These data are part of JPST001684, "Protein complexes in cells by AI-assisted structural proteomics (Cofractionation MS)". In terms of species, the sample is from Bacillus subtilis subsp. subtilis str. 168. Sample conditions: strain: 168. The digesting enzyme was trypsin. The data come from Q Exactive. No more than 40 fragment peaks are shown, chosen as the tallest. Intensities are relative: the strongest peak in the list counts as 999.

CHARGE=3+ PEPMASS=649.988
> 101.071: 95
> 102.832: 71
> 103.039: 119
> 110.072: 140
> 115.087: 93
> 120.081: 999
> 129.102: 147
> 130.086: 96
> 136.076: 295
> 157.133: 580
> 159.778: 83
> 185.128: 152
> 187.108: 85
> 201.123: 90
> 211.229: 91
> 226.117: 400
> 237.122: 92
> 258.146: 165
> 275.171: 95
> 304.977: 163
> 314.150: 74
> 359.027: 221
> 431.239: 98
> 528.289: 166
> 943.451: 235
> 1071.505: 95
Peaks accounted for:
m/z 275.171: y2
m/z 943.451: y7
m/z 1071.505: y8
m/z 201.123: b2
m/z 129.102: y1-H2O
m/z 130.086: y1-NH3
m/z 258.146: y2-NH3
m/z 226.117: int PQ
m/z 101.071: Q immonium
m/z 120.081: F immonium
m/z 136.076: Y immonium
Top candidate: LSLMSTFPQFYQTEQK, probability 90%
Molecular formula: C89H134N20O27S; Theoretical neutral mass: 1946.9448 Da; Share of listed intensity explained: 55%; Bond coverage: 4 of 15; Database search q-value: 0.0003; Protein's organism: Bacillus subtilis; Order not shown by the fragments: L1-S2, L3-P8, F10-E14, Q15-K16